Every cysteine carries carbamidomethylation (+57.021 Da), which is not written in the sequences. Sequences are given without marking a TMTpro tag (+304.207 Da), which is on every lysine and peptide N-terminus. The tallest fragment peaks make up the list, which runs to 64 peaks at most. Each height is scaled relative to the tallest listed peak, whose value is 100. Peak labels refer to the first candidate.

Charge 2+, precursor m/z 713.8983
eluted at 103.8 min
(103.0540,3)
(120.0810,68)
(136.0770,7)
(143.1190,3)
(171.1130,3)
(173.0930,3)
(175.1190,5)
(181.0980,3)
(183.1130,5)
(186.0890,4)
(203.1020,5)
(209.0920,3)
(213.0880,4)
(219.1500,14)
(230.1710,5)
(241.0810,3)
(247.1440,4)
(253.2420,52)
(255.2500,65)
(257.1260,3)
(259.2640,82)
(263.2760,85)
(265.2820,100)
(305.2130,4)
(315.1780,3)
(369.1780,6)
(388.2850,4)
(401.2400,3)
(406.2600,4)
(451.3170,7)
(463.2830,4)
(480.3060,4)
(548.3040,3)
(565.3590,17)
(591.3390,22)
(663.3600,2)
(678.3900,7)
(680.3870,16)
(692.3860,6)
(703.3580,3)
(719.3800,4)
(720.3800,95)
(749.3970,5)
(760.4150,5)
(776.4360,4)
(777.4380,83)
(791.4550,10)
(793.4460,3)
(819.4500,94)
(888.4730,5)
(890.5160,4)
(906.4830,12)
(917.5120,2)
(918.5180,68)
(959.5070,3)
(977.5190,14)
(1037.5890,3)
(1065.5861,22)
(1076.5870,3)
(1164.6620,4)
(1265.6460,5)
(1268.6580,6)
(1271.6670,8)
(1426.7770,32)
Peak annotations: 1426.7770 -> precursor, 678.3900 -> y5, 136.0770 -> immonium Y, 749.3970 -> b4, 175.1190 -> y1, 305.2130 -> whole tag
Call: SEIDLYNIR (0.45); TRSQSGSRSR at M+1 (0.05)
Observed mass: 1425.782 Da
Probably mixed in: TGQEVVFVAEPDNK, 3+, precursor 714.40. Ions: 451.3170 -> y1, 463.2830 -> b2, 565.3590 -> y2, 591.3390 -> b3, 680.3870 -> y3, 720.3800 -> b4, 777.4380 -> y4, 819.4500 -> b5, 906.4830 -> y5, 918.5180 -> b6, 977.5190 -> y6, 1065.5861 -> b7, 1076.5870 -> y7, 1164.6620 -> b8

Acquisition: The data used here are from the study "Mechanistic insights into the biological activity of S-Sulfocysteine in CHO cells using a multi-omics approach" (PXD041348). Sample source (organism): Cricetulus griseus. The sample: run type: fraction series; strain: CHO-K1 GS; material: cells; extract: tryptic peptides, high pH reversed-phase fraction; fraction: fraction 2. Digest: trypsin. Run on timsTOF Pro.